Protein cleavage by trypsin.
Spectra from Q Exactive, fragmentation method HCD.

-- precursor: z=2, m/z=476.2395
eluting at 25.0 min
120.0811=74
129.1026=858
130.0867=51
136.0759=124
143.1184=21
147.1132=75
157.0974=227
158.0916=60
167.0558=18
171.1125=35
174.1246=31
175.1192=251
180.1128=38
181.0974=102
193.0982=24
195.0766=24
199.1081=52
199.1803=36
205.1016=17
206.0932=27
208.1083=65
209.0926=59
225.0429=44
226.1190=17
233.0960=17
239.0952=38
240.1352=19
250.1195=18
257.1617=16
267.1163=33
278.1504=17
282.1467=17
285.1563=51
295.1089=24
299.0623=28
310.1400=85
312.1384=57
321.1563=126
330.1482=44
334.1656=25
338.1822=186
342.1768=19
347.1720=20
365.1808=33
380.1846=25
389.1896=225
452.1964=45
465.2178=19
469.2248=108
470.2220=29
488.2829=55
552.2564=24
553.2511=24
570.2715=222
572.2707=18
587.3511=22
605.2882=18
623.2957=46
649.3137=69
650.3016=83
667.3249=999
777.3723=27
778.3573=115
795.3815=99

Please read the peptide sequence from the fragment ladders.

Converting the precursor at m/z 476.2395 (2+) to neutral mass gives 950.464 Da.

y ladder from the C-terminus, baseline water + proton = 19.018:
y1 175.1192: +156.1014 = R
y2 338.1822: +163.0630 = Y
y3 469.2248: +131.0426 = M
y4 570.2715: +101.0467 = T
y5 667.3249: +97.0534 = P
y6 795.3815: +128.0566 = Q
From the last y ion to the intact peptide (MH+): 156.09 = a gap consistent with R, or G + V

b fragments, read from the N-terminus, starting with one proton (1.007):
b? 157.0974: +156.0901 = a gap consistent with R, or G + V
b? 285.1563: +128.0589 = Q

That gives {156.0901}QPTMYR; these steps do not settle the rest.

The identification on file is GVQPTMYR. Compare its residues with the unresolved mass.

156.0901: GV, 156.090 by calculation
The peptide's calculated mass is 950.464 Da.

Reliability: 0.99
Fragment annotation: y5 = 667.32, a2 = 129.10, y1 = 175.12, b2 = 157.10, y6-H2O(2+) = 389.19, y4 = 570.27, y2 = 338.18, y2-NH3 = 321.16, imm(Y) = 136.08, y6-NH3 = 778.36, y3 = 469.22, int(PT-H2O) = 181.10, y6 = 795.38, y5-NH3 = 650.30, y5-H2O = 649.31, y1-NH3 = 158.09, int(PTM-H2O) = 312.14, int(PT) = 199.11, b3 = 285.16, y3-NH3 = 452.20, int(PTM) = 330.15, int(PT-CO) = 171.11, b4-NH3 = 365.18, int(MY-CO) = 267.12, y5(2+) = 334.17, int(MY) = 295.11, y4-H2O = 552.26, int(QP) = 226.12, int(TM) = 233.10, int(TM-CO) = 205.10, a3 = 257.16